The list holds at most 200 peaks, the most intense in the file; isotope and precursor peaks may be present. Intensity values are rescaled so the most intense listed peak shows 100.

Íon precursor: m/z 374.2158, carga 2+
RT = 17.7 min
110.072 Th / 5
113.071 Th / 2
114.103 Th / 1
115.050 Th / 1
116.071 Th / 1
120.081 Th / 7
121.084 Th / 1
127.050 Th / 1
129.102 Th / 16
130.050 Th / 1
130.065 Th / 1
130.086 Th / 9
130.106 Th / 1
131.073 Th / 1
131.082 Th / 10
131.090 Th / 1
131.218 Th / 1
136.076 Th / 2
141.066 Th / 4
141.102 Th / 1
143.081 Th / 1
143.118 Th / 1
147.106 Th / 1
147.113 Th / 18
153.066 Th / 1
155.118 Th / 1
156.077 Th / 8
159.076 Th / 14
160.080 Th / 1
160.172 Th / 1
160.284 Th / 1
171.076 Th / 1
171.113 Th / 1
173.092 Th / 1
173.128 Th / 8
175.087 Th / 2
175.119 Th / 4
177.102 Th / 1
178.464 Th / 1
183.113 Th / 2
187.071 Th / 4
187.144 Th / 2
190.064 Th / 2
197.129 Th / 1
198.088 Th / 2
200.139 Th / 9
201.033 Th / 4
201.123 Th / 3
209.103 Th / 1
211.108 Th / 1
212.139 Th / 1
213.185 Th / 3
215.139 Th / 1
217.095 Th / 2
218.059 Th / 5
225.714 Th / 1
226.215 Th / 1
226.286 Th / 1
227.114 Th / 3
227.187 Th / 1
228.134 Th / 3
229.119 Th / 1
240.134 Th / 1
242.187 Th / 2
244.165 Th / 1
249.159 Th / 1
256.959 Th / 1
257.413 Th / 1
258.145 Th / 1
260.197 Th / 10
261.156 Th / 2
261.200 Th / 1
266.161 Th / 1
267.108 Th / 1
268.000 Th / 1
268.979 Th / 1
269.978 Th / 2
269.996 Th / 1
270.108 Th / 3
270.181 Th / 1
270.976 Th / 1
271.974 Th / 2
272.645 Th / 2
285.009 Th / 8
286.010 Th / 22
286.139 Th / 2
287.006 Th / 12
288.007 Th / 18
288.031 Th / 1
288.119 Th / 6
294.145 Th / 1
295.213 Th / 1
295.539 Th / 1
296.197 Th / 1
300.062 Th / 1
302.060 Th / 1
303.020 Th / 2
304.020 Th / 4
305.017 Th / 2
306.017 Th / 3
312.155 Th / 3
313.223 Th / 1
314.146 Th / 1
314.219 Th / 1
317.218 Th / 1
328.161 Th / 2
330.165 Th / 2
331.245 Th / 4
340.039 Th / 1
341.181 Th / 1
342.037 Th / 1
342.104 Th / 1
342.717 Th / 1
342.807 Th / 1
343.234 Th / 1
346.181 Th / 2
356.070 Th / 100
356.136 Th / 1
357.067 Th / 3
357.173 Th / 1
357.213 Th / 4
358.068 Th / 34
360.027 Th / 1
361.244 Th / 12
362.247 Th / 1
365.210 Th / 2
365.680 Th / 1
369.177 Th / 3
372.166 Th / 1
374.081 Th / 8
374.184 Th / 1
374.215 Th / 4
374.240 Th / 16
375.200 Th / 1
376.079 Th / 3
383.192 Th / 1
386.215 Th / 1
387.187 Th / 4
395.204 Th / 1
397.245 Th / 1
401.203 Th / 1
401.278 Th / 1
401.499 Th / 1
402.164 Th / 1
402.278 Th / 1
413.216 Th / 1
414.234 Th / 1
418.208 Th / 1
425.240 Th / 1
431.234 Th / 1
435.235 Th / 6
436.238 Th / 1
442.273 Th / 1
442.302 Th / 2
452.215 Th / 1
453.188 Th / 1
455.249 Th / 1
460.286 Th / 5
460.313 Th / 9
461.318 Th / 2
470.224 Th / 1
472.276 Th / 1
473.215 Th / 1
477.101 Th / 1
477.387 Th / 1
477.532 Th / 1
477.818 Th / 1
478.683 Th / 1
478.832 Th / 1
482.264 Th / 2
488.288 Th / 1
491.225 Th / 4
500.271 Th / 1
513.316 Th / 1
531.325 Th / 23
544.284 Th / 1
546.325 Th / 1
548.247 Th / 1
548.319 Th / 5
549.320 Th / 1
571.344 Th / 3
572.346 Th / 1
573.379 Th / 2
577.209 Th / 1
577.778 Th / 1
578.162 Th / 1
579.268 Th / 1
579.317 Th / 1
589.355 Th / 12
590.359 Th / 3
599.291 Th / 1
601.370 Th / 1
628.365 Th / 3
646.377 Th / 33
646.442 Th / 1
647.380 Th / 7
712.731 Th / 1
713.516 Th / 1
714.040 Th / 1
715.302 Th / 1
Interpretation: TGEVTLK
Assignment confidence: firm
Monoisotopic mass: 746.4174 Da
Error: -0.5 ppm
Backbone bonds with an ion: 6 of 6
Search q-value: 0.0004
Protein's organism: Phaffia rhodozyma
Neutral mass: 746.417 Da
Order not shown by the fragments: none
Fragment annotation: 129.10 is y1-H2O, 130.09 is y1-NH3, 131.08 is a2, 141.07 is b2-H2O, 147.11 is y1, 159.08 is b2, 160.08 is b2 isotope, 242.19 is y2-H2O, 260.20 is y2, 261.20 is y2 isotope, 270.11 is b3-H2O, 286.14 is internal-GEV, 288.12 is b3, 312.16 is internal-EVT-H2O, 330.17 is internal-EVT, 343.23 is y3-H2O, 361.24 is y3, 362.25 is y3 isotope, 365.21 is p-H2O²⁺, 369.18 is b4-H2O, 374.22 is p²⁺, 387.19 is b4, 442.30 is y4-H2O, 460.31 is y4, 461.32 is y4 isotope, 470.22 is b5-H2O, 571.34 is y5-H2O, 572.35 is y5-H2O isotope, 589.36 is y5, 590.36 is y5 isotope, 628.37 is y6-H2O, 646.38 is y6, 647.38 is y6 isotope

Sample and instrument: Species sampled: Phaffia rhodozyma. Sample conditions: strain: CBS 6938; genotype: wild type; material: cells; time: 12 h culture; extract: K-ε-GG ubiquitin remnant peptide enrichment. The peptides come from proteins digested with trypsin. Spectra were recorded on Q Exactive HF-X using HCD fragmentation.